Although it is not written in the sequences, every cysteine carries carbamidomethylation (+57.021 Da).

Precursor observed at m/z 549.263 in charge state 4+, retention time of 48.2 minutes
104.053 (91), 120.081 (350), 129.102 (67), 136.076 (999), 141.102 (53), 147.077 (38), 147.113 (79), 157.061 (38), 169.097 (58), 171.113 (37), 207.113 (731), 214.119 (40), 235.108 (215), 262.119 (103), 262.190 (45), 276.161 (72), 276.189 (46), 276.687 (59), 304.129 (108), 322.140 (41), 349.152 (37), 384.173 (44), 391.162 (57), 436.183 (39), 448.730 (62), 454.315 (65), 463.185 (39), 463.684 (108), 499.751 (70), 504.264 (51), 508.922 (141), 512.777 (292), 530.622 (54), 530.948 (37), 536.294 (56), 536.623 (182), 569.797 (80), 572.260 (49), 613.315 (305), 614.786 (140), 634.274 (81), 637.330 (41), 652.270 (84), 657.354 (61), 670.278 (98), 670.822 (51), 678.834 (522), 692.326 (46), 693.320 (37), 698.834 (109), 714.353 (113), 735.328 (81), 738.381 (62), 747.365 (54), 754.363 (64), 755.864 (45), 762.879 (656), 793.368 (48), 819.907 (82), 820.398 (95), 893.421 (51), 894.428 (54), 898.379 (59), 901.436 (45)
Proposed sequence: AYSSFNPAMSNPNRPPCRK [confident]
Modified residues: only the fixed ones; Elemental formula: C93H144N30O28S2; Theoretical neutral mass: 2193.0208 Da; Explained intensity: 71%; Backbone bonds with an ion: 11 of 18; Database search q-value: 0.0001; Observed mass: 2193.023 Da; Residues whose order the peaks leave open: A1-Y2, S4-F5, P12-R14, P15-R18
Ion assignments:
y1: 147.113
y5: 657.354
y8++: 512.777
y9++: 569.797
y10++: 613.315
y11++: 678.834
y12++: 714.353
y13++: 762.879
y13+++: 508.922
y14++: 819.907
b2: 235.108
b3: 322.140
b6: 670.278
y1-H2O: 129.102
y8-NH3++: 504.264
y13-NH3++: 754.363
b3-H2O: 304.129
b4-H2O: 391.162
b6-H2O: 652.270
a2: 207.113
int(PA-CO): 141.102
int(PA): 169.097
int(FN): 262.119
int(SFN): 349.152
int(SSFN): 436.183
immonium M: 104.053
immonium F: 120.081
immonium Y: 136.076

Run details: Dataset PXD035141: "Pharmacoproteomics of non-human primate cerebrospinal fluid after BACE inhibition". Organism(s): Macaca mulatta. Conditions of this sample: material: cerebrospinal fluid. Proteolysis: trypsin. Instrument: Q Exactive (fragmentation by HCD).